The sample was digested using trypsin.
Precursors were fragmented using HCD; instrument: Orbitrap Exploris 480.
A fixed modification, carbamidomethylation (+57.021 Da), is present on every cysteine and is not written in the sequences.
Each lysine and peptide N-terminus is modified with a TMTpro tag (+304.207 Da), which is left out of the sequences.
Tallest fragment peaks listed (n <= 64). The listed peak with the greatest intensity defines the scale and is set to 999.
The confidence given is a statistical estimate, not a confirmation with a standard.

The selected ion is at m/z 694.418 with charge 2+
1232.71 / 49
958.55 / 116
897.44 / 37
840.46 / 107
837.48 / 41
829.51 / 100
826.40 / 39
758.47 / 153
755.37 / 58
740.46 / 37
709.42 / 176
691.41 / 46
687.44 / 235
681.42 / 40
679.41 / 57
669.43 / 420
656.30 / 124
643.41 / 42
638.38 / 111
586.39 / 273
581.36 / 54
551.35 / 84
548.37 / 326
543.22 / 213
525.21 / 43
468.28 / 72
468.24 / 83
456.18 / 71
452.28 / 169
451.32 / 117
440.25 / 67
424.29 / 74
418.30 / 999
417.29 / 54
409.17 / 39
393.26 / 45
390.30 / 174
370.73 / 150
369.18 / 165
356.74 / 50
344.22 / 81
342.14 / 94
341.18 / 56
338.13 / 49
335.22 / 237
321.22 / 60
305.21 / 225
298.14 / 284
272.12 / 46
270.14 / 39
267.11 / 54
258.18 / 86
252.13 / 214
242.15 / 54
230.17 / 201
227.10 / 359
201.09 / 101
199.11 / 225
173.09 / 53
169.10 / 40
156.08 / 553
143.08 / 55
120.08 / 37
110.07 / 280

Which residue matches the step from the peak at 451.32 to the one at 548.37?
The two peaks differ by 97.05; this matches proline (P), residue mass 97.05.

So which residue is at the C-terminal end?
Lysine (K)

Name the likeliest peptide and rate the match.
FVSAMPK
Assignment confidence: confident
Could also be: -

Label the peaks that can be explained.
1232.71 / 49 ?
958.55 / 116 ?
897.44 / 37 ?
840.46 / 107 b5+
837.48 / 41 y5+
829.51 / 100 ?
826.40 / 39 ?
758.47 / 153 ?
755.37 / 58 ?
740.46 / 37 ?
709.42 / 176 b4+
691.41 / 46 b4-H2O+
687.44 / 235 ?
681.42 / 40 a4+
679.41 / 57 y3+
669.43 / 420 ?
656.30 / 124 ?
643.41 / 42 ?
638.38 / 111 b3+
586.39 / 273 ?
581.36 / 54 ?
551.35 / 84 b2+
548.37 / 326 y2+
543.22 / 213 ?
525.21 / 43 ?
468.28 / 72 ?
468.24 / 83 ?
456.18 / 71 ?
452.28 / 169 b1+
451.32 / 117 y1+
440.25 / 67 ?
424.29 / 74 a1+
418.30 / 999 ?
417.29 / 54 ?
409.17 / 39 ?
393.26 / 45 ?
390.30 / 174 ?
370.73 / 150 ?
369.18 / 165 ?
356.74 / 50 ?
344.22 / 81 ?
342.14 / 94 ?
341.18 / 56 ?
338.13 / 49 ?
335.22 / 237 ?
321.22 / 60 ?
305.21 / 225 whole tag
298.14 / 284 ?
272.12 / 46 ?
270.14 / 39 ?
267.11 / 54 ?
258.18 / 86 ?
252.13 / 214 ?
242.15 / 54 ?
230.17 / 201 ?
227.10 / 359 ?
201.09 / 101 ?
199.11 / 225 ?
173.09 / 53 ?
169.10 / 40 ?
156.08 / 553 ?
143.08 / 55 ?
120.08 / 37 immonium F
110.07 / 280 ?
Likely co-fragmented peptide: LPATAAEPEAAVISNGEH [z=3] - 156.08 is y1+, 342.14 is y3+, 456.18 is y4+, 543.22 is y5+, 586.39 is b3+, 656.30 is y6+, 687.44 is b4+, 755.37 is y7+, 758.47 is b5+, 826.40 is y8+, 829.51 is b6+, 897.44 is y9+, 958.55 is b7+